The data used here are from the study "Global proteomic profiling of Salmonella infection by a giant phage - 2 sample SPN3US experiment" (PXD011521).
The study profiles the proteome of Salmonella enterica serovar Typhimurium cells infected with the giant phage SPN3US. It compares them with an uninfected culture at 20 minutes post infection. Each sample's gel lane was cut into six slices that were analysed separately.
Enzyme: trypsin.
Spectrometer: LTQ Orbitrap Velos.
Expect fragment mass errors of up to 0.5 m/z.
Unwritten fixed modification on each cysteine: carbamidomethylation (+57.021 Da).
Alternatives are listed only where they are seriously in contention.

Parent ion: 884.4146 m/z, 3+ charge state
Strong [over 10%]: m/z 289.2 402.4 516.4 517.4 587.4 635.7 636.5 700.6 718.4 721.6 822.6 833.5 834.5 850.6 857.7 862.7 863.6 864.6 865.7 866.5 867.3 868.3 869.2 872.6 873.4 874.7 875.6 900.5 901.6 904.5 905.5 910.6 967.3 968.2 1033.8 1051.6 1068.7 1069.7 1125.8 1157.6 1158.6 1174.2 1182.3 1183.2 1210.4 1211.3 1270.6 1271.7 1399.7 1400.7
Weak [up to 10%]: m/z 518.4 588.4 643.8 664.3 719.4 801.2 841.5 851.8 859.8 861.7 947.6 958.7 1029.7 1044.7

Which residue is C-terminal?
R (arginine).

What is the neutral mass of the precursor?
Take the m/z, subtract 1.00728, multiply what remains by 3, and you get 2650.222 Da.

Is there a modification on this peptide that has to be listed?
Nope.

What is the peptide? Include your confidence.
LPLGDEFQEQLESNFADMANIGGR (very high)

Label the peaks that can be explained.
289.2 -> y3 +GGR, 402.4 -> y4 +I, 516.4 -> y5 +N, 587.4 -> y6 +A, 718.4 -> y7 +M, 833.5 -> y8 +D, 904.5 -> y9 +A, 1051.6 -> y10 +F, 900.5 -> b8, 1029.7 -> b9 +E, 1157.6 -> b10 +Q, 1270.6 -> b11 +L, 1399.7 -> b12 +E, 700.6 -> b12²⁺, 801.2 -> b14²⁺ +SN, 874.7 -> b15²⁺ +F, 1068.7 -> b19²⁺, 1125.8 -> b20²⁺ +N, 1182.3 -> b21²⁺ +I, 865.7 -> b15-H2O²⁺, 958.7 -> b17-H2O²⁺, 517.4 -> y5 13C, 588.4 -> y6 13C, 834.5 -> y8 13C, 905.5 -> y9 13C, 1158.6 -> b10 13C, 1271.7 -> b11 13C, 1400.7 -> b12 13C

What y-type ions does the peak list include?
y3, y4, y5, y6, y7, y8, y9 and y10.

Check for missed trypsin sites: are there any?
Count: 0.

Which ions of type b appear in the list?
b8, b9, b10, b11, b12, b14, b15, b19, b20 and b21.

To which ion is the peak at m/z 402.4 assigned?
The peak at m/z 402.4 comes from y4, that is, the last 4 residues (IGGR), charge 1+.